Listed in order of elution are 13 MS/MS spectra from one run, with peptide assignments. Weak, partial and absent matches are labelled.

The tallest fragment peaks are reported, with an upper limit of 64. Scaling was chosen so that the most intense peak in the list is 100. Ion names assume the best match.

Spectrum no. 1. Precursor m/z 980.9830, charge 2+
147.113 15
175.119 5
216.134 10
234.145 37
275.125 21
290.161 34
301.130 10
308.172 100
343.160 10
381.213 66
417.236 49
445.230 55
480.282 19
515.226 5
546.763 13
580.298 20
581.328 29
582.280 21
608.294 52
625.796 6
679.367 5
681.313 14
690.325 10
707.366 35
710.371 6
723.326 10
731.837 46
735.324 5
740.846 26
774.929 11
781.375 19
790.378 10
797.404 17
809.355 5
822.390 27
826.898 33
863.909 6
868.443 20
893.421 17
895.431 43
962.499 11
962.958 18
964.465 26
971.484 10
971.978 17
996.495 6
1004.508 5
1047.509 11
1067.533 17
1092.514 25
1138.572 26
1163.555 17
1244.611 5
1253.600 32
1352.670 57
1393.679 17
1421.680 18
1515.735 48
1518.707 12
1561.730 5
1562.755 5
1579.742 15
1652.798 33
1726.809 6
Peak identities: 147.113 is y1; 234.145 is y2; 381.213 is y3; 480.282 is y4; 581.328 is y5; 710.371 is y6; 797.404 is y7; 868.443 is y8; 996.495 is y9; 1067.533 is y10; 1138.572 is y11; 1253.600 is y12; 1352.670 is y13; 1515.735 is y14; 1652.798 is y15; 826.898 is y15^2; 895.431 is y16^2; 308.172 is b3; 445.230 is b4; 608.294 is b5; 707.366 is b6; 822.390 is b7; 893.421 is b8; 964.465 is b9; 1092.514 is b10; 546.763 is b10^2; 1163.555 is b11; 582.280 is b11^2; 625.796 is b12^2; 690.325 is b13^2; 740.846 is b14^2; 1579.742 is b15; 790.378 is b15^2; 1726.809 is b16; 863.909 is b16^2; 216.134 is y2-18; 290.161 is b3-18; 681.313 is b13-18^2; 731.837 is b14-18^2; 1561.730 is b15-18; 781.375 is b15-18^2; 417.236 is a4; 580.298 is a5; 679.367 is a6; 971.484 is p-18^2; 971.978 is p-17^2; 275.125 is HH internal; 301.130 is HY internal; 515.226 is HYVD internal
ID: GIHHYVDAAQASETVFSK as its M+1 isotope
Probability correct: 99%

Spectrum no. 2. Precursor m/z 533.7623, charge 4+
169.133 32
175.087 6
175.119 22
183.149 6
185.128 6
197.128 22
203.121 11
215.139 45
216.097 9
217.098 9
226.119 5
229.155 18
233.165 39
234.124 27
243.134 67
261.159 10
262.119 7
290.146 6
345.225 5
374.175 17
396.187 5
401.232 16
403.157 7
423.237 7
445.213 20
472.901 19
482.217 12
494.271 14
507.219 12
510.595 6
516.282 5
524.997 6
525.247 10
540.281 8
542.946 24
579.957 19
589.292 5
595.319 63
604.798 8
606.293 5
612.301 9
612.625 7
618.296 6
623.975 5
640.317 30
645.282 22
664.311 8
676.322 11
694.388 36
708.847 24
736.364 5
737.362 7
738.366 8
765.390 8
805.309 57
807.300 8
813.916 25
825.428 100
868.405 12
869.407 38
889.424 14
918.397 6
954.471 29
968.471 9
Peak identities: 175.119 is y1; 290.146 is y2; 401.232 is y6^2; 540.281 is y8^2; 604.798 is y9^2; 640.317 is y10^2; 708.847 is y11^2; 472.901 is y11^3; 765.390 is y12^2; 510.595 is y12^3; 813.916 is y13^2; 542.946 is y13^3; 623.975 is y15^3; 262.119 is b2; 234.124 is a2
ID: NFNEPLHAEYDLIREDR as its M+1 isotope
Probability correct: 98%

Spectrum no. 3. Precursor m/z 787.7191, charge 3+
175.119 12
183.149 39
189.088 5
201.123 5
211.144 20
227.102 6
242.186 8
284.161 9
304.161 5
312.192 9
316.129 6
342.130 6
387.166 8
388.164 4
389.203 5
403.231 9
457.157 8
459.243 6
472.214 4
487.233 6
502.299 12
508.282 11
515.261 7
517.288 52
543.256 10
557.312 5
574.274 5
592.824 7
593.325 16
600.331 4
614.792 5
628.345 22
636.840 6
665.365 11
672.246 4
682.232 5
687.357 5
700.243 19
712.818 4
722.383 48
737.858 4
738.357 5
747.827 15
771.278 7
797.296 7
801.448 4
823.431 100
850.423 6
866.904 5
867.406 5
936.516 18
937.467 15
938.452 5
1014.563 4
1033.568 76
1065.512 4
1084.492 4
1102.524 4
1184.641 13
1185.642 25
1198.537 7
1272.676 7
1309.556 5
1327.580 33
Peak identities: 175.119 is y1; 304.161 is y2; 403.231 is y3; 502.299 is y4; 665.365 is y5; 722.383 is y6; 823.431 is y7; 936.516 is y8; 1033.568 is y9; 517.288 is y9^2; 866.904 is y16^2; 242.186 is b2; 557.312 is b4; 628.345 is b5; 1084.492 is b9; 1198.537 is b11; 1327.580 is b12; 712.818 is b13^2; 508.282 is y9-18^2; 183.149 is PI-28 internal; 211.144 is PI internal; 227.102 is PE internal; 312.192 is PIT internal; 316.129 is WE internal; 342.130 is PED internal; 387.166 is WEA internal; 457.157 is PEDD internal; 515.261 is KWEA internal; 867.406 is y16^2+i
ID: LKWEAPEDDGGEPITGYVVER as its M+1 isotope
Probability correct: 99%

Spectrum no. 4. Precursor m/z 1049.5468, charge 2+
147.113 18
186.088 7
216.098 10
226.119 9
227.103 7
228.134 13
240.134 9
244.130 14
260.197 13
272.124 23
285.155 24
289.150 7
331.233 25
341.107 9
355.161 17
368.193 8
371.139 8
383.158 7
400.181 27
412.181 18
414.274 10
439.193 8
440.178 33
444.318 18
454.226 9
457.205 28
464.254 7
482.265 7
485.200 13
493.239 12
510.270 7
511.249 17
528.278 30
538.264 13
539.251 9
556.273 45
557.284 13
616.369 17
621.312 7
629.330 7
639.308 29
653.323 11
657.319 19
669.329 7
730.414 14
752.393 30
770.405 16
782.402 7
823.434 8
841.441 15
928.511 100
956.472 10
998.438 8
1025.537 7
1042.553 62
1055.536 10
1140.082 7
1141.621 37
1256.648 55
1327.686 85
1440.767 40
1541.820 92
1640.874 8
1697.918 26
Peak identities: 147.113 is y1; 260.197 is y2; 331.233 is y3; 444.318 is y4; 616.369 is y6; 730.414 is y7; 928.511 is y9; 1042.553 is y10; 1141.621 is y11; 1256.648 is y12; 1327.686 is y13; 1440.767 is y14; 1541.820 is y15; 1640.874 is y16; 1697.918 is y17; 272.124 is b3; 400.181 is b4; 457.205 is b5; 556.273 is b6; 657.319 is b7; 770.405 is b8; 841.441 is b9; 956.472 is b10; 1055.536 is b11; 383.158 is b4-17; 439.193 is b5-18; 440.178 is b5-17; 538.264 is b6-18; 539.251 is b6-17; 639.308 is b7-18; 752.393 is b8-18; 823.434 is b9-18; 244.130 is a3; 528.278 is a6; 629.330 is a7; 186.088 is QG internal; 216.098 is TN internal; 228.134 is VQ internal; 285.155 is GVQ internal; 485.200 is PTNGD internal
ID: N[+0.9840]GVQGVTLADVNPTNGDIAIK as its M+1 isotope
Probability correct: 90%

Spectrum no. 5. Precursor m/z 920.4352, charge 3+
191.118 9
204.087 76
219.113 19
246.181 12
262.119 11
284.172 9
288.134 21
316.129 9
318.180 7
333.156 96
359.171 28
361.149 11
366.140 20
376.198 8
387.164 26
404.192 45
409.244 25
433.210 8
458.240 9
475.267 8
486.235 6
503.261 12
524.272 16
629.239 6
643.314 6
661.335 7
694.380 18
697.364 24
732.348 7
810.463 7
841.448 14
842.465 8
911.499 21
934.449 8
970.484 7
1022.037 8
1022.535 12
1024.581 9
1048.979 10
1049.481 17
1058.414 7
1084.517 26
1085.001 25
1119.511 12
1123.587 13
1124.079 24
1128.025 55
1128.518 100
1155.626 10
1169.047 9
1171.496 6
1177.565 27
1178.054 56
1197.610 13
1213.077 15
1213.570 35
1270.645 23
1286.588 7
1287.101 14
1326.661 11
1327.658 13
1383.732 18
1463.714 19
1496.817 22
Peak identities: 246.181 is y2; 409.244 is y3; 524.272 is y4; 694.380 is y6; 841.448 is y7; 970.484 is y8; 1084.517 is y9; 1197.610 is y10; 1326.661 is y11; 1463.714 is y12; 732.348 is y12^2; 934.449 is y15^2; 1048.979 is y17^2; 1128.025 is y19^2; 1177.565 is y20^2; 1213.077 is y21^2; 1286.588 is y22^2; 333.156 is b3; 404.192 is b4; 503.261 is b5; 661.335 is b7; 1119.511 is y19-17^2; 1169.047 is y20-17^2; 316.129 is b3-17; 387.164 is b4-17; 486.235 is b5-17; 643.314 is b7-18; 376.198 is a4; 475.267 is a5; 191.118 is FA-28 internal; 219.113 is FA internal; 262.119 is NF internal; 318.180 is FAV internal; 433.210 is FGLD internal; 1049.481 is y17^2+i; 1128.518 is y19^2+i; 1213.570 is y21^2+i; 1327.658 is y11+i
ID: ANFAVSANDEFQHELNEFGLDYVK as its M+2 isotope
Probability correct: 90%
Other candidates: ANFAVSAN[+0.9840]DEFQHELNEFGLDYVK as its M+1 isotope (confidence 10%)
A deamidated peptide is hard to tell from a heavier isotope of the unmodified one.

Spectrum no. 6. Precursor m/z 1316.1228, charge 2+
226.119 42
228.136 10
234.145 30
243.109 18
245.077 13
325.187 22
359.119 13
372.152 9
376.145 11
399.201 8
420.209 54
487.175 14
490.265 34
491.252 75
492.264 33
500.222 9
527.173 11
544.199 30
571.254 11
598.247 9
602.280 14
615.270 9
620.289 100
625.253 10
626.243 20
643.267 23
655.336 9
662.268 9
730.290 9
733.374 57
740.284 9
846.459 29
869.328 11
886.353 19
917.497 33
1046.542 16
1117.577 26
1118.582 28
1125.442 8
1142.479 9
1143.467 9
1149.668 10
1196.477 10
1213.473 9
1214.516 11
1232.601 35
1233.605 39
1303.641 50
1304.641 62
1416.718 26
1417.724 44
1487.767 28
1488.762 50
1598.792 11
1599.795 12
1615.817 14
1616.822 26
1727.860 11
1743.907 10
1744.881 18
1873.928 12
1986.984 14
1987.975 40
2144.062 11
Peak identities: 234.145 is y2; 420.209 is y4; 491.252 is y5; 620.289 is y6; 733.374 is y7; 846.459 is y8; 917.497 is y9; 1046.542 is y10; 1117.577 is y11; 1232.601 is y12; 1303.641 is y13; 1416.718 is y14; 1487.767 is y15; 1615.817 is y16; 1986.984 is y19; 245.077 is b2; 359.119 is b3; 487.175 is b4; 544.199 is b5; 643.267 is b6; 886.353 is b8; 1142.479 is b10; 602.280 is y6-18; 1598.792 is y16-17; 527.173 is b5-17; 625.253 is b6-18; 626.243 is b6-17; 740.284 is b7-17; 869.328 is b8-17; 1125.442 is b10-17; 1196.477 is b11-17; 615.270 is a6; 243.109 is NQ internal; 372.152 is ENQ internal; 399.201 is NQGV internal; 1118.582 is y11+i; 1233.605 is y12+i; 1304.641 is y13+i; 1417.724 is y14+i; 1488.762 is y15+i; 1599.795 is y16-17+i; 1616.822 is y16+i; 1987.975 is y19+i
ID: DENQGVNEQQALADAEALIEAGESK as its M+2 isotope
Probability correct: 90%

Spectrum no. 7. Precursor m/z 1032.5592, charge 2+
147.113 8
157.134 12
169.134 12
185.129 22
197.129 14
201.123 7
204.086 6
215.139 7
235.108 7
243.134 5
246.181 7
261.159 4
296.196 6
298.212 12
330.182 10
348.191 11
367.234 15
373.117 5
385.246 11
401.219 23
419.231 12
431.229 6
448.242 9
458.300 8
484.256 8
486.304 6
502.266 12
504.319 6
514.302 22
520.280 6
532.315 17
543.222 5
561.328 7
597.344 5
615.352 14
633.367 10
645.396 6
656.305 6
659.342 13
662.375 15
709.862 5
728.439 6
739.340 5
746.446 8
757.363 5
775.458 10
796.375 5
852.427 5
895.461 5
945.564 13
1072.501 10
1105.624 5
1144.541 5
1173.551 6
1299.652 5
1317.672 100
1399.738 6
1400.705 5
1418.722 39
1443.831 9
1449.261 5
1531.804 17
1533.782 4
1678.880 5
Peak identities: 147.113 is y1; 246.181 is y2; 448.242 is y4; 561.328 is y5; 662.375 is y6; 775.458 is y7; 945.564 is y9; 1317.672 is y12; 659.342 is y12^2; 1418.722 is y13; 709.862 is y13^2; 1531.804 is y14; 1678.880 is y15; 185.129 is b2; 298.212 is b3; 385.246 is b4; 532.315 is b5; 645.396 is b6; 746.446 is b7; 1299.652 is y12-18; 1400.705 is y13-18; 367.234 is b4-18; 514.302 is b5-18; 728.439 is b7-18; 157.134 is a2; 504.319 is a5; 197.129 is LT-18 internal; 201.123 is LS internal; 215.139 is LT internal; 235.108 is SF internal; 261.159 is FL internal; 330.182 is LSF-18 internal; 348.191 is LSF internal; 373.117 is PC[+57.0215]D internal; 543.222 is PC[+57.0215]DGI internal; 656.305 is PC[+57.0215]DGIL internal
ID: AILSFLTPC[+57.0215]DGILTLSDVK as its M+1 isotope
Probability correct: 99%

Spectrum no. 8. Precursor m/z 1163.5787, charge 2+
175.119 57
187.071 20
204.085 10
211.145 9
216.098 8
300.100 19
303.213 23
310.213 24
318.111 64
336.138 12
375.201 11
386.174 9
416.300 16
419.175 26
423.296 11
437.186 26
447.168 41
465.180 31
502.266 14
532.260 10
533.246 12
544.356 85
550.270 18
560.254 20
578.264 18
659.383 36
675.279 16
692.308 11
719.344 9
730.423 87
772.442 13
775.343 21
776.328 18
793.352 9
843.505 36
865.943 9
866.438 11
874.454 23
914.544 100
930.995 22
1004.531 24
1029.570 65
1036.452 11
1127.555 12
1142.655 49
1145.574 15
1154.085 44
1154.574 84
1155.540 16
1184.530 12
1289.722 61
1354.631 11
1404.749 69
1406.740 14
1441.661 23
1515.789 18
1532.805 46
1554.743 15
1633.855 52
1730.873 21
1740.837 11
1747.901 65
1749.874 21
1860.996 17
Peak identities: 175.119 is y1; 303.213 is y2; 416.300 is y3; 544.356 is y4; 659.383 is y5; 730.423 is y6; 843.505 is y7; 914.544 is y8; 1029.570 is y9; 1142.655 is y10; 1289.722 is y11; 1404.749 is y12; 1532.805 is y13; 1633.855 is y14; 1747.901 is y15; 874.454 is y15^2; 1860.996 is y16; 930.995 is y16^2; 1004.531 is y17^2; 187.071 is b2; 318.111 is b3; 465.180 is b4; 578.264 is b5; 692.308 is b6; 793.352 is b7; 1515.789 is y13-17; 1730.873 is y15-17; 865.943 is y15-17^2; 300.100 is b3-18; 447.168 is b4-18; 560.254 is b5-18; 675.279 is b6-17; 775.343 is b7-18; 776.328 is b7-17; 437.186 is a4; 550.270 is a5; 1154.085 is p-18^2; 1154.574 is p-17^2; 216.098 is NT internal; 336.138 is GMF internal; 375.201 is FLN internal; 866.438 is y15-17^2+i
ID: EGMFLNTQDFLDAIADQLKR as its M+1 isotope
Probability correct: 99%

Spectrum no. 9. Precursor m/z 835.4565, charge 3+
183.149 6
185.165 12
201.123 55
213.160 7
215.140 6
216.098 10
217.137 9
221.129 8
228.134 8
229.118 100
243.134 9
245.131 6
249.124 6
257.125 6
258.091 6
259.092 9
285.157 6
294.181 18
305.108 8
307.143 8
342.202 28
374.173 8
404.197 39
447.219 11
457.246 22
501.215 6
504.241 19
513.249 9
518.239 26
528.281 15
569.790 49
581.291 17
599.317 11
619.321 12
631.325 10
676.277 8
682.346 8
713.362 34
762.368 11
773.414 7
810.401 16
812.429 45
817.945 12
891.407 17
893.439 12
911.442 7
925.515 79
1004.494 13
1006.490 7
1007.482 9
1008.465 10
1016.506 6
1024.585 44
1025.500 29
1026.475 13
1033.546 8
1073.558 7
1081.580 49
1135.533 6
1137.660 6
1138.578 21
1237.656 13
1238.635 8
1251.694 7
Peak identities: 294.181 is y2; 457.246 is y3; 528.281 is y4; 599.317 is y5; 713.362 is y6; 812.429 is y7; 925.515 is y8; 1024.585 is y9; 1137.660 is y10; 1081.580 is y20^2; 229.118 is b2; 342.202 is b3; 201.123 is a2; 185.165 is LV-28 internal; 213.160 is LV internal; 215.140 is TI internal; 216.098 is TN internal; 228.134 is NL internal; 257.125 is NAA internal; 285.157 is VNA internal; 581.291 is PPGTID internal
ID: DLLPPGTIDTQTNLVLVNAAYFK as its M+1 isotope
Probability correct: 99%

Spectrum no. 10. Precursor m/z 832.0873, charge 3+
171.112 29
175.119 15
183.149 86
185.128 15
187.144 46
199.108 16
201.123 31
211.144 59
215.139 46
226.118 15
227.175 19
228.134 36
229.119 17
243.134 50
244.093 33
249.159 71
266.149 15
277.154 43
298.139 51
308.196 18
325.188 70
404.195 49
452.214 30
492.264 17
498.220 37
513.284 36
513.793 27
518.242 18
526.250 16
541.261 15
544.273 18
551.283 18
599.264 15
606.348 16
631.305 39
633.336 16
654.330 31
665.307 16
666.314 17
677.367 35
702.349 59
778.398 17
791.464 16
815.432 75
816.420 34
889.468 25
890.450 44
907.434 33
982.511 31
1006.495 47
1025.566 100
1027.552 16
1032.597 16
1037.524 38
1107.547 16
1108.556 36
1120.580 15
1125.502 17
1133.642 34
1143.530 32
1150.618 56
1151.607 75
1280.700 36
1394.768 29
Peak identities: 544.273 is y4; 631.305 is y5; 702.349 is y6; 815.432 is y7; 1025.566 is y9; 513.284 is y9^2; 1108.556 is y19^2; 277.154 is b2; 1125.502 is b9-18; 249.159 is a2; 325.188 is PLN internal
ID: LYTFLEC[+57.0215]DTPLNPLLASYFSK as its M+2 isotope
Probability correct: 90%

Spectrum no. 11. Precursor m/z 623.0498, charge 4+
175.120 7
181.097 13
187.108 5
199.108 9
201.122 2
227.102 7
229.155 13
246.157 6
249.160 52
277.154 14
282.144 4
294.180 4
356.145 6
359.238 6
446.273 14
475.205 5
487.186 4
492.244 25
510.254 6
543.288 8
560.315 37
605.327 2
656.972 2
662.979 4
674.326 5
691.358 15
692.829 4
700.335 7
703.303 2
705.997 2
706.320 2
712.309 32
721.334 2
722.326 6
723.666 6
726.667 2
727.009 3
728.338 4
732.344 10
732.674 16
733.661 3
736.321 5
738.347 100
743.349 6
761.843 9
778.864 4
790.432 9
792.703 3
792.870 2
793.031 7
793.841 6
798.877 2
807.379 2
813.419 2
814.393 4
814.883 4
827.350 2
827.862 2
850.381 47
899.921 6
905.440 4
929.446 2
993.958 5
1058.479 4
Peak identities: 175.120 is y1; 246.157 is y2; 359.238 is y3; 446.273 is y4; 560.315 is y5; 691.358 is y6; 790.432 is y7; 692.829 is y13^2; 743.349 is y14^2; 807.379 is y15^2; 929.446 is y17^2; 993.958 is y18^2; 1058.479 is y19^2; 277.154 is b2; 543.288 is y5-17; 674.326 is y6-17; 798.877 is y15-17^2; 249.160 is a2; 356.145 is PEE internal; 487.186 is PEEM internal
ID: IYPEEMIQTGISAIDVMNSIAR plus a calcium ion in place of two protons (+37.947 Da), site not determined
Probability correct: 90%

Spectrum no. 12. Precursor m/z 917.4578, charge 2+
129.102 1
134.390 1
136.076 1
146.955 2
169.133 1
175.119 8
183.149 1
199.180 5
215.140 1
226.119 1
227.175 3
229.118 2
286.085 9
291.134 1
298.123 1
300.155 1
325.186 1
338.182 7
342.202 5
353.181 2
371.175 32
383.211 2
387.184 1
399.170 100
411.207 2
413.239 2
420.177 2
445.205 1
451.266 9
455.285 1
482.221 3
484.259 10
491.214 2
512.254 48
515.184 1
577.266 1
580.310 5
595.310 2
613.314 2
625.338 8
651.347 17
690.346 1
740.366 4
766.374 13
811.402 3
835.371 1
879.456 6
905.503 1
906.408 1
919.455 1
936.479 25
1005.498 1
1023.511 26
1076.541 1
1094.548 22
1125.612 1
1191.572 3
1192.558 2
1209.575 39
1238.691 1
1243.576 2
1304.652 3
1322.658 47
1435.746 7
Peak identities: 175.119 is y1; 338.182 is y2; 451.266 is y3; 580.310 is y4; 651.347 is y5; 766.374 is y6; 879.456 is y7; 936.479 is y8; 1023.511 is y9; 1094.548 is y10; 1209.575 is y11; 1322.658 is y12; 1435.746 is y13; 286.085 is b3; 399.170 is b4; 512.254 is b5; 625.338 is b6; 740.366 is b7; 811.402 is b8; 919.455 is y8-17; 1005.498 is y9-18; 1076.541 is y10-18; 1191.572 is y11-18; 1192.558 is y11-17; 1304.652 is y12-18; 371.175 is a4; 484.259 is a5; 199.180 is LI-28 internal; 227.175 is LI internal; 229.118 is LD internal; 300.155 is LDA internal; 342.202 is ILD internal; 387.184 is LDAS internal; 413.239 is ILDA internal; 455.285 is LILD internal; 136.076 is imm Y
ID: C[+39.9949]AALILDASGLDAELYR
Probability correct: 70%
Other candidates: another sequence or form (confidence 30%)

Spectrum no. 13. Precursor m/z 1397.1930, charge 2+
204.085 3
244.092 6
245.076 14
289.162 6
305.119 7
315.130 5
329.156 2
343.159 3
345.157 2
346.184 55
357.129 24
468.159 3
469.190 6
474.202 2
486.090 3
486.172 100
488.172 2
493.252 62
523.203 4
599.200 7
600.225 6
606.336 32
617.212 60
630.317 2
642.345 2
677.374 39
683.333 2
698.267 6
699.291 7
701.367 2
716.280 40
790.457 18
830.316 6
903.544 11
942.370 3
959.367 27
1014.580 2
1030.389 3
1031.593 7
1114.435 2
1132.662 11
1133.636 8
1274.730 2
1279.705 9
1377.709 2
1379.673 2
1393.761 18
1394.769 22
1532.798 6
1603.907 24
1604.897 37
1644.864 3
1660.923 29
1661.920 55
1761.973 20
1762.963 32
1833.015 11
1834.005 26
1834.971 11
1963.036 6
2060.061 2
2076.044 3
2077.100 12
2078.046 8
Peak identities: 289.162 is y2; 346.184 is y3; 493.252 is y4; 606.336 is y5; 677.374 is y6; 790.457 is y7; 903.544 is y8; 1031.593 is y9; 1132.662 is y10; 1279.705 is y11; 1394.769 is y12; 1604.897 is y14; 1661.920 is y15; 1762.963 is y16; 1834.005 is y17; 1963.036 is y18; 2077.100 is y19; 329.156 is y3-17; 1014.580 is y9-17; 1377.709 is y12-17; 1644.864 is y15-17; 2060.061 is y19-17; 469.190 is b4-18; 600.225 is b5-18; 699.291 is b6-18; 942.370 is b8-18; 244.092 is NE internal; 245.076 is DE internal; 315.130 is NEA internal; 474.202 is EMVN internal
ID: ELDEMVNEATGPIN[+0.9840]FTQLLALFGNR
Probability correct: 80%
Other candidates: another sequence or form (confidence 20%)

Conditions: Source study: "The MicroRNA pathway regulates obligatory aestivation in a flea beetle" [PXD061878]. Sample organism: Psylliodes chrysocephalus. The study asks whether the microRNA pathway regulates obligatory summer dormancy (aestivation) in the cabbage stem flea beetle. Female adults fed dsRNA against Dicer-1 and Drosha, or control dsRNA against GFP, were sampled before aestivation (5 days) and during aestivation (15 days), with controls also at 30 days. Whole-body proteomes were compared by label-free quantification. Experimental condition: material: whole body, adult females (pool of 4). Cleavage enzyme: trypsin. Precursors were fragmented using HCD; instrument: Q Exactive.